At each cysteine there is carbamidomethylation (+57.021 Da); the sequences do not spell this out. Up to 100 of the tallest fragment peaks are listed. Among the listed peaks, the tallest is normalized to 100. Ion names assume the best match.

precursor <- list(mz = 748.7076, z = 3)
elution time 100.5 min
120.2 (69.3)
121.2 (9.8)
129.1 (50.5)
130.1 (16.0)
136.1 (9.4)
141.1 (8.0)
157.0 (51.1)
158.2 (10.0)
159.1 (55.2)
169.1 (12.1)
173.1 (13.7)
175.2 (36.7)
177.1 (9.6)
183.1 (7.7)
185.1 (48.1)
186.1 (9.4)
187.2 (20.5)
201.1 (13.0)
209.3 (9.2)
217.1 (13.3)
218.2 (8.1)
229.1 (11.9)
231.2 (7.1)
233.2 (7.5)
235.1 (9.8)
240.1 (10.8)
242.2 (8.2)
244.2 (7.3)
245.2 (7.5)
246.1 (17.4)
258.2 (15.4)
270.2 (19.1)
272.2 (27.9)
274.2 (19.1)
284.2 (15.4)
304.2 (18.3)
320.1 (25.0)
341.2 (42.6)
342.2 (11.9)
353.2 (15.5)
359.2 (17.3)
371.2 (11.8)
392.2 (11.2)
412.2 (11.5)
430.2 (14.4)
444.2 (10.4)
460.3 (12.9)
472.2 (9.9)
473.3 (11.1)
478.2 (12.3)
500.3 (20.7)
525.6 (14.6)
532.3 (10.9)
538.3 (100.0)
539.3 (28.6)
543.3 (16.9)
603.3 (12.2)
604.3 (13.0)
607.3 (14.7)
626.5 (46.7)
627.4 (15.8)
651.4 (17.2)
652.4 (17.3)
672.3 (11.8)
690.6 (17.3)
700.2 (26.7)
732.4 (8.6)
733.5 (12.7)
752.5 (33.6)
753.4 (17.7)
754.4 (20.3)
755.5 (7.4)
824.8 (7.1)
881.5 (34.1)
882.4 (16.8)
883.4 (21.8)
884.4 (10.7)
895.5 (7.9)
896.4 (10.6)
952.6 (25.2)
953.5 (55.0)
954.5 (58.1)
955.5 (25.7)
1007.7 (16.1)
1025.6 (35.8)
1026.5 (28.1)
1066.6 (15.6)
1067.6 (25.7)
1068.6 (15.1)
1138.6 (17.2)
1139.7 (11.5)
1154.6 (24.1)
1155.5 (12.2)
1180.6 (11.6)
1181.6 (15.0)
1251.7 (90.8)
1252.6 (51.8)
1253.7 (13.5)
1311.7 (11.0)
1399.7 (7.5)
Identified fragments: 175.2: y1+ +R, 538.3: y4+ +PHE, 651.4: y5+ +L, 752.5: y6+ +T, 881.5: y7+ +E, 1067.6: y8+ +W, 1154.6: y9+ +S, 1251.7: y10+ +P, 626.5: y10++, 700.2: y11++ +F, 157.0: b2+ +GV, 733.5: b8+, 129.1: a2+, 304.2: y2+ or b3+, 120.2: imm(F), 159.1: imm(W), 539.3: y4+ isotope, 753.4: y6+ isotope, 882.4: y7+ isotope, 1068.6: y8+ isotope, 1155.5: y9+ isotope, 1252.6: y10+ isotope
Proposed peptide: GVFGDSVALFPSWETLPHER
Probability correct: 0.99
PTMs: none; Theoretical neutral mass: 2243.1011 Da; Intensity explained: 40%; Protein match: Transcription-repair-coupling factor (mfd, A0R3C5); Protein's organism: Mycolicibacterium smegmatis; Precursor neutral mass: 2243.101 Da

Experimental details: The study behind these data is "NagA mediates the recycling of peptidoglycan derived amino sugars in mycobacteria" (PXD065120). The sample was taken from Mycolicibacterium smegmatis. Experimental condition: material: whole cells; medium: Middlebrook 7H9; time: mid-exponential phase (OD600 0.8); genotype: wild type. Digested with trypsin. Source instrument: Orbitrap Fusion. Low-resolution MS/MS; allow 0.5 m/z on fragment masses.